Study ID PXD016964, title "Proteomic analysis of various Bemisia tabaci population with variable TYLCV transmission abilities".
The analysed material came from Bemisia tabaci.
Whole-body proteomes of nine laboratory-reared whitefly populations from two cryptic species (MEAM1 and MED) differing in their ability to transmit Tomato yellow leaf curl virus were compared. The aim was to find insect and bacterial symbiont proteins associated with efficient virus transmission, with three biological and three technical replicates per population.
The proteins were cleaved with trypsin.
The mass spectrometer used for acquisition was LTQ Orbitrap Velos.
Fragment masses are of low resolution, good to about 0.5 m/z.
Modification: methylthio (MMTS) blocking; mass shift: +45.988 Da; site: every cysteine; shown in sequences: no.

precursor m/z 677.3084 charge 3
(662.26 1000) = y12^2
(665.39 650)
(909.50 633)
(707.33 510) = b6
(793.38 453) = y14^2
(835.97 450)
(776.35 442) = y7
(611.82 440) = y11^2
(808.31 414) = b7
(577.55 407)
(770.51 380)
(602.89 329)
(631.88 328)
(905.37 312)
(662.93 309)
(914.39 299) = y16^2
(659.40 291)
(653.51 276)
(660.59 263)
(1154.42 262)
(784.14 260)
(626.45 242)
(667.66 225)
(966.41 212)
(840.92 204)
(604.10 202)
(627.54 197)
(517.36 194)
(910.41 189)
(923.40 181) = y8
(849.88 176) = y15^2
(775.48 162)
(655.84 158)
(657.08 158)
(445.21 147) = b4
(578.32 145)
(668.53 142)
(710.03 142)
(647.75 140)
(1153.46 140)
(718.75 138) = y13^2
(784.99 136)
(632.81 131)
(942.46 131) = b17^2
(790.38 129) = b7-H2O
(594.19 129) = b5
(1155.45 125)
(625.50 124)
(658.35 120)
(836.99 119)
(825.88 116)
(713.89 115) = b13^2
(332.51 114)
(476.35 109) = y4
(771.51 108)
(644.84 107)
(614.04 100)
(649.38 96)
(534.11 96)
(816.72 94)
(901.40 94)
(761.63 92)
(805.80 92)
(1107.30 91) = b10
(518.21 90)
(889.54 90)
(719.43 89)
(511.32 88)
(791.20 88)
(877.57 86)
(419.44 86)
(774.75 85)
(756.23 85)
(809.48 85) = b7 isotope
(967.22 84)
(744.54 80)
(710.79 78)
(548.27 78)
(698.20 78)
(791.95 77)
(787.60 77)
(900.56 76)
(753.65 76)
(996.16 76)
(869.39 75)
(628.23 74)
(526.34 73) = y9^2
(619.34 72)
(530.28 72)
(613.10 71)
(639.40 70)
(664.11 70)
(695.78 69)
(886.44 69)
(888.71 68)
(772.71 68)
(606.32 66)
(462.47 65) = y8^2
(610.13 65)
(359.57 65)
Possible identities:
1. AMEICLTGNQFTAQEAEK, probability 99%
Modifications: only the fixed ones
Elemental formula: C84H136N22O30S3
Calculated monoisotopic mass: 2028.8955 Da
Precursor mass error: +3.9 ppm
Matched intensity: 29%
From protein: Probable enoyl-CoA hydratase, mitochondrial (BEMITA_LOCUS11625, A0A9P0AK08)
Protein positions: 193-210
Organism: Bemisia tabaci
Order not fixed by the main ion series: A1-M2, G8-N9, T12-A13, E15-E17